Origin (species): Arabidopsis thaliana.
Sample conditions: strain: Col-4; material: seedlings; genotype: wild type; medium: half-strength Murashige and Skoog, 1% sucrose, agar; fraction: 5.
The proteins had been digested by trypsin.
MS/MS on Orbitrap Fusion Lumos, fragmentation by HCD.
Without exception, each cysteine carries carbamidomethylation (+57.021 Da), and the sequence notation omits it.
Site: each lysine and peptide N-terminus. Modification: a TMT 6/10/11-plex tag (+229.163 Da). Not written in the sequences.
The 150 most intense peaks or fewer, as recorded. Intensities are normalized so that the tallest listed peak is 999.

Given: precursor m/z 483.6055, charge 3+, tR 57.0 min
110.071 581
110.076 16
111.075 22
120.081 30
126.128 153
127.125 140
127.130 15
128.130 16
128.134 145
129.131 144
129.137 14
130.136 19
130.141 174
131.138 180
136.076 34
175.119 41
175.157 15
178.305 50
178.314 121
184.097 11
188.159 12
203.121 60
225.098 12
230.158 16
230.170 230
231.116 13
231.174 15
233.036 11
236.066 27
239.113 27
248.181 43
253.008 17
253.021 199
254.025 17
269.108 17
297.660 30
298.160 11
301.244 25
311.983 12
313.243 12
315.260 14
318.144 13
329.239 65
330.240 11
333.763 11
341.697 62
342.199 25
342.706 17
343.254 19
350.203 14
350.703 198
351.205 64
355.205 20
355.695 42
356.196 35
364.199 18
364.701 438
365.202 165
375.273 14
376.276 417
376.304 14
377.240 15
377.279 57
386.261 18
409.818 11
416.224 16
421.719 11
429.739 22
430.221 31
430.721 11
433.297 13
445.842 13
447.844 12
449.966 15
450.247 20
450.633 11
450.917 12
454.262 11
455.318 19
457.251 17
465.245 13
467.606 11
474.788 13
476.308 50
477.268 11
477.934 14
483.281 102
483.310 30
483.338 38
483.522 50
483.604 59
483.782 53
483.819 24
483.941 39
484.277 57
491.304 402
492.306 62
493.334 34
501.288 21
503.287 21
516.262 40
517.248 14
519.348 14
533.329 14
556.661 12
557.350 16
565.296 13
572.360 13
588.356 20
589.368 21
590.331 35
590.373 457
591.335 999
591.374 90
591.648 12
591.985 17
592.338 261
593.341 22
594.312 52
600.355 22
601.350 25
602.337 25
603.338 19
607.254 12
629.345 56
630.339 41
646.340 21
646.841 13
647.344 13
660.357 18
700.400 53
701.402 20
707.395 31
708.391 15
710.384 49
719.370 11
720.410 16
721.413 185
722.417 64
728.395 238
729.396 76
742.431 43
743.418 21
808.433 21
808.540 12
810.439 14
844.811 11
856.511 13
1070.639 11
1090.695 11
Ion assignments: y1+ at 376.276 | y2+ at 491.304 | y3+ at 590.373 | y4+ at 721.413 | y5++ at 429.739 | b1+ at 329.239 | b2+ at 476.308 | b3+ at 591.335 | b4+ at 728.395 | b4++ at 364.701 | b5++ at 430.221 | y3-H2O+ at 572.360 | b4-H2O+ at 710.384 | b4-H2O++ at 355.695 | a1+ at 301.244 | a4+ at 700.400 | p-NH3+++ at 477.934 | p+++ at 483.604 | int MV-CO at 203.121 | int MV at 231.116 | int HM at 269.108 | imm(H) at 110.071 | imm(F) at 120.081 | whole tag at 230.170 | reporter at 126.128 | reporter at 127.125 | reporter at 127.130 | reporter at 128.130 | reporter at 128.134 | reporter at 129.131 | reporter at 129.137 | reporter at 130.136 | reporter at 130.141 | reporter at 131.138 | imm(H) M+1 at 111.075 | whole tag M+1 at 231.174 | b1+ M+1 at 330.240 | b4-H2O++ M+1 at 356.196 | b4++ M+1 at 365.202 | y1+ M+1 at 377.279 | b5++ M+1 at 430.721 | p+++ M+1 at 483.941 | p+++ M+2 at 484.277 | y2+ M+1 at 492.306 | y3+ M+1 at 591.374 | a4+ M+1 at 701.402 | y4+ M+1 at 722.417 | b4+ M+1 at 729.396
Hits:
#1 VFDHMVDK: almost certain
Chemical formula: C60[13C]8H107N13[15N]2O17S
Calculated monoisotopic mass: 1447.7899 Da
Precursor mass error: +3.3 ppm
Intensity explained: 68%
Backbone bonds with an ion: 7 of 7
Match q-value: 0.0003
Measured neutral mass: 1447.795 Da
Order not shown by the fragments: none